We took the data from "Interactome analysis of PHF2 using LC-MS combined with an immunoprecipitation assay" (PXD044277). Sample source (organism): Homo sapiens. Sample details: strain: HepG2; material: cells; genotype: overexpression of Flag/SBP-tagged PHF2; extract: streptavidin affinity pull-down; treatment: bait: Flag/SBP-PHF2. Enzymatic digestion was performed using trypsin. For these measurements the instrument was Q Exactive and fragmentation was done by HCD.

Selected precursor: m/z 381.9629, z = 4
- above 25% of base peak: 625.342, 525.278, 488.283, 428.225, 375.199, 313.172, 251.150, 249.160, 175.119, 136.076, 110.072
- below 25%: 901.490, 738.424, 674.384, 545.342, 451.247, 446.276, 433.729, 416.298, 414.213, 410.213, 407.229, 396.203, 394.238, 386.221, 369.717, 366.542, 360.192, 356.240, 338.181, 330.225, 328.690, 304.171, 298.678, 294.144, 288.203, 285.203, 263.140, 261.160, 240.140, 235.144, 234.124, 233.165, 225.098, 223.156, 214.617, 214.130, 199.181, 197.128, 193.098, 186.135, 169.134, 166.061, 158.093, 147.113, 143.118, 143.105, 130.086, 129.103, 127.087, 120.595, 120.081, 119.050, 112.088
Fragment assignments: [(110.072, "imm H"), (112.088, "imm R-17"), (136.076, "imm Y"), (158.093, "y1-17"), (169.134, "PV-28 internal"), (175.119, "y1"), (186.135, "a1"), (197.128, "PV internal"), (214.130, "b1"), (214.617, "b3^2+"), (223.156, "IH-28 internal"), (251.150, "IH internal"), (263.140, "b4^2+"), (285.203, "a2"), (304.171, "y5-18^2+"), (313.172, "y5^2+"), (360.192, "PVY internal"), (366.542, "y9^3+"), (369.717, "y6^2+"), (375.199, "y3"), (410.213, "b3-18"), (414.213, "YIH internal"), (428.225, "b3"), (451.247, "y7^2+"), (488.283, "y4"), (525.278, "b4"), (625.342, "y5"), (738.424, "y6"), (901.490, "y7")]
Top candidate: (+57.02)-RVDPVYIHLAER
Reliability: 0.85
Could also be: RVD(+57.02)PVYIHLAER (0.05)
Formula: C68H109N21O19 | Monoisotopic mass: 1523.8209 Da | Error: +1.1 ppm | Matched intensity: 76% | Backbone bonds with an ion: 9 of 11 | Residues the ladder does not order: V2-D3, A10-E11